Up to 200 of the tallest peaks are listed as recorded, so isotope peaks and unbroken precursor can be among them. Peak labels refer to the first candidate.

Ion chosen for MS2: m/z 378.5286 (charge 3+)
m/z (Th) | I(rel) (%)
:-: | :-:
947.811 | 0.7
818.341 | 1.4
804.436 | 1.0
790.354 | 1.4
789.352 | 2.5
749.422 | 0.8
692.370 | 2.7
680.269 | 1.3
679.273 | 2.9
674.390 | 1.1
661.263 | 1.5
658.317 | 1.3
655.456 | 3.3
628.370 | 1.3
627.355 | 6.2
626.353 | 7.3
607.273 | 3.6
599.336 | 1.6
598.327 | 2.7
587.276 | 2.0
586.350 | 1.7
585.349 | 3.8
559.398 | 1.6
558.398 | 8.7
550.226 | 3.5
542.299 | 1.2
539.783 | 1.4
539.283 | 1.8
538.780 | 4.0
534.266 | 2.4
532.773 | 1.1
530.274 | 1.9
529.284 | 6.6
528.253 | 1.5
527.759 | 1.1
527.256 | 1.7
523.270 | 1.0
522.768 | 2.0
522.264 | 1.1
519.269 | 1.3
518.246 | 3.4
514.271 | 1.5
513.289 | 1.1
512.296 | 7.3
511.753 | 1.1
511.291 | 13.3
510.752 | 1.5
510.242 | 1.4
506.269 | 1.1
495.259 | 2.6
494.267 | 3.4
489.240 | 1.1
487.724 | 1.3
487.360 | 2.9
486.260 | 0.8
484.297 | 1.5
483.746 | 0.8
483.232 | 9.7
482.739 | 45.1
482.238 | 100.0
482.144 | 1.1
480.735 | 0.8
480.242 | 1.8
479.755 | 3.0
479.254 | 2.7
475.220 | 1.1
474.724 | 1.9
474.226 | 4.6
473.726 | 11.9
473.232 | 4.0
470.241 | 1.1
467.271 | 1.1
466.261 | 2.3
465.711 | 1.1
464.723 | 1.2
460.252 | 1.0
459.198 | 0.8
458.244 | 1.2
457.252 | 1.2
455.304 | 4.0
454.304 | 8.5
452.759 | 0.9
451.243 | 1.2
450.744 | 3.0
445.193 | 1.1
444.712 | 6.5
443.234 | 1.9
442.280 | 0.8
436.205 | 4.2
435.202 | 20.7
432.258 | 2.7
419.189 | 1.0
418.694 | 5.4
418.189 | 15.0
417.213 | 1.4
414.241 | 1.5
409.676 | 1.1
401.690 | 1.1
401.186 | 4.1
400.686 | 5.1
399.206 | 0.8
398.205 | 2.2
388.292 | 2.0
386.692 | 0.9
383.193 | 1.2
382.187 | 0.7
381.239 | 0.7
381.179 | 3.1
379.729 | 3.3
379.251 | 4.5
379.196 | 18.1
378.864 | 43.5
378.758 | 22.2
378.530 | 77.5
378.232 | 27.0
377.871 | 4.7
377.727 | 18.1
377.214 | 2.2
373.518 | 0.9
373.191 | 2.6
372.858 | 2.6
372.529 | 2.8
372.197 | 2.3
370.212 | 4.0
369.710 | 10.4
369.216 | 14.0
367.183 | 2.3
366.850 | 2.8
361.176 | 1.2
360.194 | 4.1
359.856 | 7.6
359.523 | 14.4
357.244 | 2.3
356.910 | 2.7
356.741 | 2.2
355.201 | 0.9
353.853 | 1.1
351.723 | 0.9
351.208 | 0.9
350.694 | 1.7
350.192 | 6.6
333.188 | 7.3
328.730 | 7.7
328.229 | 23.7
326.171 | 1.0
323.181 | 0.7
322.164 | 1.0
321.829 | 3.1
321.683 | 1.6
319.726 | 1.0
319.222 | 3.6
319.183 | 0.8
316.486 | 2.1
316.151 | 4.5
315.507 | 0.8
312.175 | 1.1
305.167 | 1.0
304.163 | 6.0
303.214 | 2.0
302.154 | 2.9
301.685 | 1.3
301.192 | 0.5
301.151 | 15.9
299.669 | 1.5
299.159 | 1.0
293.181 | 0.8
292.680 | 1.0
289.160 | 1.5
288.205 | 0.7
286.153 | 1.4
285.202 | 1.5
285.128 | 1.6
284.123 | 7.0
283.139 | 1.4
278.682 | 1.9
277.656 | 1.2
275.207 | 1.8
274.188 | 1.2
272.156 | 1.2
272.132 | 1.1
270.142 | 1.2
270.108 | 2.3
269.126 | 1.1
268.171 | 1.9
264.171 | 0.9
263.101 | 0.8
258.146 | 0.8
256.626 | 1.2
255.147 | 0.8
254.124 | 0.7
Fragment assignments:
  304.163 y2 +ER
  435.202 y3 +M
  550.226 y4 +D
  679.273 y5 +E
  418.189 y6²⁺ +R
  482.238 y7²⁺ +K
  321.829 y7³⁺
  538.780 y8²⁺ +L
  359.523 y8³⁺
  292.680 b5²⁺
  350.192 b6²⁺ +D
  286.153 y2-H2O
  661.263 y5-H2O
  818.341 y6-NH3
  409.676 y6-NH3²⁺
  473.232 y7-H2O²⁺
  473.726 y7-NH3²⁺
  372.529 prec-H2O³⁺
  372.858 prec-NH3³⁺
  378.530 prec³⁺
  293.181 b5²⁺ M+1
  305.167 y2 M+1
  322.164 y7³⁺ M+1
  350.694 b6²⁺ M+1
  359.856 y8³⁺ M+1
  360.194 y8³⁺ M+2
  373.191 prec-NH3³⁺ M+1
  378.864 prec³⁺ M+1
  379.196 prec³⁺ M+2
  418.694 y6²⁺ M+1
  436.205 y3 M+1
  474.226 y7-NH3²⁺ M+1
  474.724 y7-NH3²⁺ M+2
  482.739 y7²⁺ M+1
  539.283 y8²⁺ M+1
  539.783 y8²⁺ M+2
Top hit: GLKREDMER
Chance of being right: 99%
Elemental formula: C45H80N16O16S; Calculated monoisotopic mass: 1132.5659 Da; Explained intensity: 48%; Backbone bonds with an ion: 7 of 8; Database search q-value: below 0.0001; Precursor neutral mass: 1132.564 Da; Residues the ladder does not order: E8-R9
Probably co-isolated: TPAVIKK [z=2] - y2 275.207, b4 369.216, y3 388.292, y4 487.360, y5 558.398

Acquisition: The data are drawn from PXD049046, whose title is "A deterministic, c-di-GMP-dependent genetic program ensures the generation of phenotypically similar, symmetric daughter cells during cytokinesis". The biological source of the sample is Myxococcus xanthus. Recorded for this sample: material: cells; treatment: biotin 100 µM and cephalexin 35 µg/ml; time: 4 h; medium: 1% CTT liquid medium; extract: streptavidin enrichment of biotinylated proteins, on-bead tryptic digest. Digestion: trypsin. For these measurements the instrument was Orbitrap Exploris 480 and fragmentation was done by HCD.